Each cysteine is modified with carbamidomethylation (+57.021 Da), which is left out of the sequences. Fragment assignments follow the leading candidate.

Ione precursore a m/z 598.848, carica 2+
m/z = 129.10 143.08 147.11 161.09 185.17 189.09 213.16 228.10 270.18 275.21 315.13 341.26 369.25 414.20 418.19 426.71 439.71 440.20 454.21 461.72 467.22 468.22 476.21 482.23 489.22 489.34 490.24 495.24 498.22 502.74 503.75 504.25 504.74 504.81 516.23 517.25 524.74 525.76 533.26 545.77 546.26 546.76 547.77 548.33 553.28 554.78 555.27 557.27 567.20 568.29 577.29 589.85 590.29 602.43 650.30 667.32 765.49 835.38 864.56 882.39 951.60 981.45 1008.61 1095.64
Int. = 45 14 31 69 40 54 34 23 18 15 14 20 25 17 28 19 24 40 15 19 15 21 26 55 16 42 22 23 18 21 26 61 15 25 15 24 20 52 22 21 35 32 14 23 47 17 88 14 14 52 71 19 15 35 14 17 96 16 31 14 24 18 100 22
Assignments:
* 129.10 = y1-H2O+
* 147.11 = y1+
* 161.09 = a2+
* 189.09 = b2+
* 228.10 = b3-H2O+
* 275.21 = y2+
* 315.13 = b4-H2O+
* 414.20 = b5-H2O+
* 489.34 = y4+
* 504.81 = y9++
* 548.33 = y10++
* 589.85 = prec-H2O++
* 602.43 = y5+
* 765.49 = y6+
* 864.56 = y7+
* 951.60 = y8+
* 1008.61 = y9+
* 1095.64 = y10+
Proposed sequence: TSGSVYITLKK
Estimated probability: 0.99
Formula: C54H93N13O17; Explained intensity: 35%; Bonds covered: 9 of 10; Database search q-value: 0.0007; Source protein: Signal recognition particle 14 kDa protein (SRP14, P37108); Residues: 22-32; Order not fixed by the main ion series: T8-L9

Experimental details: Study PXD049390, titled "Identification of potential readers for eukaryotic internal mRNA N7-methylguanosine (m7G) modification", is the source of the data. The material is from Homo sapiens. Recorded for this sample: strain: HepG2; material: cell lysate; extract: biotinylated RNA probe streptavidin pull-down; fraction: gel band 09. Proteins were proteolysed with trypsin. Data acquired on Orbitrap Fusion Lumos.